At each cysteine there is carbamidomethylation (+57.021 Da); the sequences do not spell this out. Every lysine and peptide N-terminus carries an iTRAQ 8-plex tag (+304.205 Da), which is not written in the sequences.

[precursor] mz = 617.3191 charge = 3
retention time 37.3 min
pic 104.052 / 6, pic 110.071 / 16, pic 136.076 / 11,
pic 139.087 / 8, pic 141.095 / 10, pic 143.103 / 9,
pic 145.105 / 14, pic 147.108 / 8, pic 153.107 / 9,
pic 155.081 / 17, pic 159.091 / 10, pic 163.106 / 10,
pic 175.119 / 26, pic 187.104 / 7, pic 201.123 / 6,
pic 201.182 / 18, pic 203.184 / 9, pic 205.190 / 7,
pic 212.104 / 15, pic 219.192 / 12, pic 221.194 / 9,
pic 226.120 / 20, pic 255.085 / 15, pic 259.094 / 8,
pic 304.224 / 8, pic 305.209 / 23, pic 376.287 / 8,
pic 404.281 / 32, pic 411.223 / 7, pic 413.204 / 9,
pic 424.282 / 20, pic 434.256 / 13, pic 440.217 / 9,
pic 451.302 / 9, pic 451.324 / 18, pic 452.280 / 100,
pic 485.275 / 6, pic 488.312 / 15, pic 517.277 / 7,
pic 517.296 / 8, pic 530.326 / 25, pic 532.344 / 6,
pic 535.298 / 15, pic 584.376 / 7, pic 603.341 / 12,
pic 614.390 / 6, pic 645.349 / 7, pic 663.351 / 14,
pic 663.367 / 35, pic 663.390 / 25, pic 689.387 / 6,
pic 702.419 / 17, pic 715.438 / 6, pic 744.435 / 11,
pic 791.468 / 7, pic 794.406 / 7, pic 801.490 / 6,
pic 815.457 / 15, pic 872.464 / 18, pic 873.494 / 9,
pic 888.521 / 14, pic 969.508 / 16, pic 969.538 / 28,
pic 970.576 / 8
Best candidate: FPNMSPGAVDLLER, probability 0.99
Modifications: only the fixed ones; Formula: C75[13C]7H132N21[15N]O24S; Calculated mass: 1848.9711 Da; Intensity explained: 37%; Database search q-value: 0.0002; Neutral mass: 1848.935 Da
Fragment annotation:
Imm-M: 104.052
y1: 175.119
internal PGA: 226.120
whole tag: 305.209
a1: 424.282
b1: 452.280
y9^2+: 485.275
y4: 530.326
y5: 645.349
b3: 663.367
y6: 744.435
b4: 794.406
y7: 815.457
y9: 969.538

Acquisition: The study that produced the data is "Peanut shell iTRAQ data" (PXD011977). Sample organism: Arachis hypogaea. Conditions of this sample: run type: fraction series; material: shell; extract: high-pH reversed-phase peptide fraction; itraq channels: mixed treatment conditions. The peptides result from digestion with trypsin. The instrument was TripleTOF 5600.